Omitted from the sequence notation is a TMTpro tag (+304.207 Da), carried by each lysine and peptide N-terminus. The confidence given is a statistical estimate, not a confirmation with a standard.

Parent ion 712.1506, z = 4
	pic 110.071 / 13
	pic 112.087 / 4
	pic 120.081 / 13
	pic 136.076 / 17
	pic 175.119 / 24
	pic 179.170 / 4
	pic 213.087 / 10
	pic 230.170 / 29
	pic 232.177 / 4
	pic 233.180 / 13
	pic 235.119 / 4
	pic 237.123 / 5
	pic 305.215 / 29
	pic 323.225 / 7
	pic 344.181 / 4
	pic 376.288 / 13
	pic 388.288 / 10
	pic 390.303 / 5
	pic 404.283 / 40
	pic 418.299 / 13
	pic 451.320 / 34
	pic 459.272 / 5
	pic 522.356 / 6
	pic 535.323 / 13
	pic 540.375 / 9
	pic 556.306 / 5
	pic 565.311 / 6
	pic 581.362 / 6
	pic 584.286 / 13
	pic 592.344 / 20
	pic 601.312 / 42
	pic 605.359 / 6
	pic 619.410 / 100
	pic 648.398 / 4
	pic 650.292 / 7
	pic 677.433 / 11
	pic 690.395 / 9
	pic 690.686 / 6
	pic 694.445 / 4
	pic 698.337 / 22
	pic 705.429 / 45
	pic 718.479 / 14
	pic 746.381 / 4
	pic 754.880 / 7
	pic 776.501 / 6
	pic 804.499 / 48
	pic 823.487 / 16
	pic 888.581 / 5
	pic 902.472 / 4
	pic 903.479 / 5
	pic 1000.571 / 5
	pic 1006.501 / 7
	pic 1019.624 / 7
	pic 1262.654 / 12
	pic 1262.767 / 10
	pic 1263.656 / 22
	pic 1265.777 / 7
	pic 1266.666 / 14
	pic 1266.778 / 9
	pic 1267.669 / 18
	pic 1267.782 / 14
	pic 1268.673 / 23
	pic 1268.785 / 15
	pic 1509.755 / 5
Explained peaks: y1 +K (451.320); y4^2 +PVK (540.375); b7^2 (565.311); b10^2 +YTD (754.880); b7-18^2 (556.306); b10-17^2 (746.381); Imm-R-17 (112.087); Imm-F (120.081); Imm-Y (136.076); whole tag (305.215)
Best candidate: RGFCFITYTDEEPVKK
Reliability: 90%
Modified residues: only the fixed ones
Molecular formula: C112[13C]21H208N24[15N]6O35S
Intensity explained: 14%
Bonds covered: 4 of 15
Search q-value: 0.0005
Organism: Homo sapiens
Residues whose order the peaks leave open: R1-T7, Y8-D10, P13-K15

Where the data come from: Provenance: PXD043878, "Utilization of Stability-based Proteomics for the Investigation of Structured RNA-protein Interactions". Sampled organism(s): Homo sapiens. Recorded for this sample: strain: LNCaP; material: nuclear lysate. Protein cleavage by trypsin. MS/MS on Orbitrap Exploris 480, fragmentation by HCD.